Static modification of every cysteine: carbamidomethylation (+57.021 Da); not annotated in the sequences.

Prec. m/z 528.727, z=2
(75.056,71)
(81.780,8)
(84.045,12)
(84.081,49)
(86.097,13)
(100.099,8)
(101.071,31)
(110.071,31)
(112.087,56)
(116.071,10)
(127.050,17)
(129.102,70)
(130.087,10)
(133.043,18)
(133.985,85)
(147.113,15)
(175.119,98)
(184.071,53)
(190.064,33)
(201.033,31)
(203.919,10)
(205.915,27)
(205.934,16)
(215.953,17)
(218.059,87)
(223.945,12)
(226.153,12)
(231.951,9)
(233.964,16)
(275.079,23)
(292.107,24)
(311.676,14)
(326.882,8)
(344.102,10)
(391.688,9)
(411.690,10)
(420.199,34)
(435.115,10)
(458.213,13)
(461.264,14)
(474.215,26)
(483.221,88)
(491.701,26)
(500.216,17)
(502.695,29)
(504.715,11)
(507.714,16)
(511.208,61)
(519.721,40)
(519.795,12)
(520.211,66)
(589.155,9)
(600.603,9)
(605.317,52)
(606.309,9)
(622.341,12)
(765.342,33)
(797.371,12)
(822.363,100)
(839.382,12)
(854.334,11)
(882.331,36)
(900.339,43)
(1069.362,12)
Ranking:
- GCGCGSFRR, probability 0.98
Modified residues: only the fixed ones | Theoretical neutral mass: 1055.4389 Da | Neutral mass: 1055.439 Da | Cleavage: one end was not made by the enzyme
Fragment matches:
822.36  y7-NH3+
175.12  y1+
218.06  b2+
520.21  parent-NH3++
112.09  Imm-R-NH3
605.32  y5-NH3+
519.72  parent-H2O++
882.33  b8+
420.20  y7++
190.06  a2+
765.34  y6-NH3+
491.70  y8-NH3++
275.08  b3+
133.04  Imm-C(cam)
500.22  y8++
461.26  y3-NH3+
311.68  y5++
622.34  y5+
839.38  y7+
854.33  a8+
435.12  b4+
411.69  y7-NH3++
391.69  y6++

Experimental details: The study covers Homo sapiens and Mus musculus. Enzymatic digestion was performed using trypsin. Spectra from Q Exactive.